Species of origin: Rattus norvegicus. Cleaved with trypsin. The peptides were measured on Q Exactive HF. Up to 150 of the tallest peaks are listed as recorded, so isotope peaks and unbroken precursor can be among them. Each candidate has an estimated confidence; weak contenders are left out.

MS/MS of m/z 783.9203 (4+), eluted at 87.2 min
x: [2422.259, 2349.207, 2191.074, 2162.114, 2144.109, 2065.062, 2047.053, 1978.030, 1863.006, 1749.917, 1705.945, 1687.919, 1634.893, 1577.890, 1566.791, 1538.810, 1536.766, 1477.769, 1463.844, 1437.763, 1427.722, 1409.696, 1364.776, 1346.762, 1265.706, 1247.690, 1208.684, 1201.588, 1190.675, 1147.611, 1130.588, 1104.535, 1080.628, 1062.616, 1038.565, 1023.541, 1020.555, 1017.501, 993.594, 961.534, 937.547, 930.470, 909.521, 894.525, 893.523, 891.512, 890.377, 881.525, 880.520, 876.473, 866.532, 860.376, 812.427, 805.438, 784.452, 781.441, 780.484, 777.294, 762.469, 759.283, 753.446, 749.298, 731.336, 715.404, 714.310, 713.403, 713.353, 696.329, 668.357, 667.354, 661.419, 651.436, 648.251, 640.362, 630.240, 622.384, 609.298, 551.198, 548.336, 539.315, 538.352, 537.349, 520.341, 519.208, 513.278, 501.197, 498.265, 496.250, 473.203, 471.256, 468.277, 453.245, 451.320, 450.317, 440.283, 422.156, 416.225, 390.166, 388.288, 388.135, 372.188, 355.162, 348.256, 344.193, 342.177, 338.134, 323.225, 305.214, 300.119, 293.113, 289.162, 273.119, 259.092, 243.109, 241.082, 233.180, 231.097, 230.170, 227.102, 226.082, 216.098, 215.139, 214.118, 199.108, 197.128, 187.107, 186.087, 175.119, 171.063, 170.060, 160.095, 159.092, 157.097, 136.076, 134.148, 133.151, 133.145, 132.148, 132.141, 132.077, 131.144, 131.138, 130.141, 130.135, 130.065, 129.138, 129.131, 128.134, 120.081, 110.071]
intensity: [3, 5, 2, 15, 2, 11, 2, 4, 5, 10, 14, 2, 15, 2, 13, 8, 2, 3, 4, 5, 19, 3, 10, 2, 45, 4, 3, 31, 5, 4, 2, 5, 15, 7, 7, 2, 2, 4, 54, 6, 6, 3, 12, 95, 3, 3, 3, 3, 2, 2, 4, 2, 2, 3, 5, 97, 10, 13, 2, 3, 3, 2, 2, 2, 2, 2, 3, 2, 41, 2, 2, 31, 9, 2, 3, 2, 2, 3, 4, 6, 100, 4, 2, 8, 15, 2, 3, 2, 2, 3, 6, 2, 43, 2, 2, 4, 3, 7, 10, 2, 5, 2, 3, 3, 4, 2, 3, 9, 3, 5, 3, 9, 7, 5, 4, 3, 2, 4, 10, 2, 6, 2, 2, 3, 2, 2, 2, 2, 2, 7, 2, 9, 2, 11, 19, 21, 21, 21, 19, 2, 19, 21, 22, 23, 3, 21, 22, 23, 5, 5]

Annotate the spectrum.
[(538.35, "y2"), (781.44, "b4"), (894.53, "b5"), (993.59, "b6"), (1265.71, "b9"), (451.32, "y1"), (668.36, "b3"), (651.44, "y3"), (128.13, "reporter"), (130.14, "reporter"), (130.14, "reporter"), (129.13, "reporter"), (129.14, "reporter"), (133.15, "reporter"), (133.15, "reporter"), (132.15, "reporter"), (131.14, "reporter"), (134.15, "reporter"), (132.14, "reporter"), (131.14, "reporter"), (1427.72, "y9"), (1080.63, "b7"), (1705.95, "b13"), (777.29, "internal PEYEEE"), (909.52, "y5"), (136.08, "immonium Y"), (227.10, "internal PE"), (780.48, "y4"), (1364.78, "b10"), (273.12, "internal SQG"), (648.25, "internal PEYEE"), (305.21, "tag ion"), (519.21, "internal PEYE"), (390.17, "internal PEY"), (1062.62, "b7-H2O"), (1038.57, "y6"), (259.09, "internal EE"), (468.28, "b1"), (216.10, "internal SQ"), (539.32, "b2"), (372.19, "internal VSQG"), (243.11, "internal NQ"), (293.11, "internal EY"), (1190.68, "b8-H2O"), (1463.84, "b11"), (422.16, "internal EYE"), (241.08, "internal EE-H2O"), (1247.69, "b9-H2O"), (342.18, "internal VNQ"), (866.53, "a5"), (1208.68, "b8"), (199.11, "internal PE-CO"), (753.45, "a4"), (551.20, "internal EYEE"), (891.51, "y5-H2O"), (214.12, "internal VN"), (762.47, "y4-H2O"), (231.10, "internal EE-CO"), (355.16, "internal QPE"), (388.14, "internal EEE"), (1020.56, "y6-H2O"), (157.10, "internal GV"), (520.34, "y2-H2O"), (186.09, "internal QG"), (187.11, "internal VS"), (440.28, "a1"), (1346.76, "b10-H2O"), (1687.92, "b13-H2O"), (640.36, "a3"), (1577.89, "b12")]

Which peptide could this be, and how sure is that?
[TMTpro]-YAELLVSQGVVNQPEYEEEISK[TMTpro] [99%]

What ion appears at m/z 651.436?
The ion at m/z 651.436 is y3, corresponding to the last 3 residues (ISK), charge 1+.

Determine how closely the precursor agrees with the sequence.
The theoretical value, m/z 783.9204, yields a relative error of -0.1 ppm.